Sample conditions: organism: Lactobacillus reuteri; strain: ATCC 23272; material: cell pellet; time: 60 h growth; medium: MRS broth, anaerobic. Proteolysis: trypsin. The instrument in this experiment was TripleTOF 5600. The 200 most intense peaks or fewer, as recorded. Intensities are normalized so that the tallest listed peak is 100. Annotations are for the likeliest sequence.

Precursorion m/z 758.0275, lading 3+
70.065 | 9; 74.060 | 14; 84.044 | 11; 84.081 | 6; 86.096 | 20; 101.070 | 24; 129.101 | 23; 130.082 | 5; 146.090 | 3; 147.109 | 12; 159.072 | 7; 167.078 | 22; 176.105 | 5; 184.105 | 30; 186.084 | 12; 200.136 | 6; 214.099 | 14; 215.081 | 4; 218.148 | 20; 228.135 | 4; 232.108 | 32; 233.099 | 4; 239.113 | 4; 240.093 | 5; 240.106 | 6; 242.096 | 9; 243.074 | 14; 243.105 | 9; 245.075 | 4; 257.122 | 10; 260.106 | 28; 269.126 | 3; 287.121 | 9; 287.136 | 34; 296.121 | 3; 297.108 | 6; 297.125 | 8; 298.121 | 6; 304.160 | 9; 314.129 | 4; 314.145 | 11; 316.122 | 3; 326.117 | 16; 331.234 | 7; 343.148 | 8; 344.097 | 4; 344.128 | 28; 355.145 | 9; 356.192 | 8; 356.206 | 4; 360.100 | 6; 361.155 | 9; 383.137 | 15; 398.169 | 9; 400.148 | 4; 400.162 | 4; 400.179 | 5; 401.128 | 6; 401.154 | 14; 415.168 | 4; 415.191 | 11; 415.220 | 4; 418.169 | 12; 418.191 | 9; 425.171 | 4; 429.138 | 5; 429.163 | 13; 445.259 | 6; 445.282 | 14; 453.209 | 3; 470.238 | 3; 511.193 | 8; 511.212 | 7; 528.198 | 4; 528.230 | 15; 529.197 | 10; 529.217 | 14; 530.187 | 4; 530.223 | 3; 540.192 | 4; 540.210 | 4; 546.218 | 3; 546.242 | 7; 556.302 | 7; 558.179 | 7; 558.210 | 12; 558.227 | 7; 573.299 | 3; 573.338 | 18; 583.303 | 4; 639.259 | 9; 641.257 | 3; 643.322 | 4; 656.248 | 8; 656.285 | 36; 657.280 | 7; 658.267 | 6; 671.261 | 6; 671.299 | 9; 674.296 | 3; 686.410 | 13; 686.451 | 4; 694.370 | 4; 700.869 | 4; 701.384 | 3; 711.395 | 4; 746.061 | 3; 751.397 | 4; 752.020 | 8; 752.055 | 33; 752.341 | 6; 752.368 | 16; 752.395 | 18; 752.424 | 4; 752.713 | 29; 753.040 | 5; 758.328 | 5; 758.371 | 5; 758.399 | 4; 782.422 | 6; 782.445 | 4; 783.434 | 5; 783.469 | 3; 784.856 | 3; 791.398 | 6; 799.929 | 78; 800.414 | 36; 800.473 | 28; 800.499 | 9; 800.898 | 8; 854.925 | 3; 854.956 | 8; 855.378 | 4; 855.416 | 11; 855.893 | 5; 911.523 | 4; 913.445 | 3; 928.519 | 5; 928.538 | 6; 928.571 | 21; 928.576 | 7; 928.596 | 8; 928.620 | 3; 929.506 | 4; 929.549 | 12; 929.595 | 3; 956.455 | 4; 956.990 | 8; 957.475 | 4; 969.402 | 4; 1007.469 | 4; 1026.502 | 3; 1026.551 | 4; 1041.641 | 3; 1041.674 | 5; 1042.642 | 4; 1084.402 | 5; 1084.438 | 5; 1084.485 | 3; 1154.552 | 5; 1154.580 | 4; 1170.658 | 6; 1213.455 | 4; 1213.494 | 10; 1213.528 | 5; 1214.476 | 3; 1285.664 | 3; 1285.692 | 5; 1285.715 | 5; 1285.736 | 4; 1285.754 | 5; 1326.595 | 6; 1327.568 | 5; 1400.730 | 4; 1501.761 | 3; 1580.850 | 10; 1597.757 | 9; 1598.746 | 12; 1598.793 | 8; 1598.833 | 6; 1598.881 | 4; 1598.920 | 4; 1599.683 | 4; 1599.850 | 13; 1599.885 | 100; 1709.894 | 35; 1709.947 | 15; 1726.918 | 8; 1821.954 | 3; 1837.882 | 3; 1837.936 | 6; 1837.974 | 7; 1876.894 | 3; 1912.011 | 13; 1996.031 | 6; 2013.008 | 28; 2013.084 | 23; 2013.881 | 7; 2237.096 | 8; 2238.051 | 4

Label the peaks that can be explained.
70.065: P immonium
74.060: y1++
84.044: E-H2O immonium
84.081: K-NH3 immonium
86.096: L/I immonium
101.070: a1+
129.101: y1-H2O+
130.082: y1-NH3+
147.109: y1+
186.084: int GQ
200.136: y2-H2O+
215.081: int MT-H2O
218.148: y2+
228.135: int NI
232.108: a2+
233.099: int MT
242.096: b2-H2O+
243.074: b2-NH3+
243.105: int QN
245.075: int DE
257.122: int QQ
260.106: b2+
269.126: int TGQ-H2O
287.136: int TGQ
296.121: int PTD-H2O
314.129: int PTD
314.145: int GQQ
331.234: y3+
343.148: b3-H2O+
344.128: b3-NH3+
356.192: int NIQ
360.100: int DDE
361.155: b3+
400.162: b4-H2O+
401.154: b4-NH3+
415.191: int TGQQ
418.169: b4+
429.163: int PTDD
445.282: y4+
470.238: int NIQN
528.230: b5-H2O+
529.217: b5-NH3+
530.223: b5-NH3+ isotope
546.242: b5+
556.302: y5-NH3+
558.210: int PTDDE
573.338: y5+
656.285: b6-H2O+
657.280: b6-NH3+
671.299: int PTDDEI
674.296: b6+
686.410: y6+
700.869: y12++
751.397: y13++
752.055: parent-H2O+++
752.368: parent-NH3+++
752.395: parent-H2O+++ isotope
752.713: parent-NH3+++ isotope
753.040: parent-NH3+++ 2nd isotope
784.856: b14-H2O++
791.398: y14-NH3++
799.929: y14++
800.473: y7+
854.956: y15-H2O++
855.378: b8-NH3+
855.416: y15-NH3++
911.523: y8-NH3+
928.571: y8+
956.455: y17++
969.402: b9-H2O+
1041.641: y9+
1042.642: y9+ isotope
1084.438: b10-H2O+
1170.658: y10+
1213.494: b11-H2O+
1214.476: b11-NH3+
1285.715: y11+
1326.595: b12-H2O+
1327.568: b12-NH3+
1400.730: y12+
1501.761: y13+
1580.850: y14-H2O+
1598.833: y14+
1709.894: y15-NH3+
1726.918: y15+
1837.936: y16-NH3+
1912.011: y17+
1996.031: y18-NH3+
2013.008: y18+

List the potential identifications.
QMTGQQPTDDEIKNIQNLAK
Certainty: 99%

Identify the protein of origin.
UPF0342 protein Lreu_1268 (Lreu_1268, A5VL01, Limosilactobacillus reuteri), residues 56 to 75.

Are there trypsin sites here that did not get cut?
The number of missed sites is 1: after K13.

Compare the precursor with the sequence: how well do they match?
Referenced to the computed m/z of 758.0461, the error is -24.6 ppm.

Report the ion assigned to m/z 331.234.
You are looking at y3+ at m/z 331.234, which corresponds to the last 3 residues (LAK), charge 1+.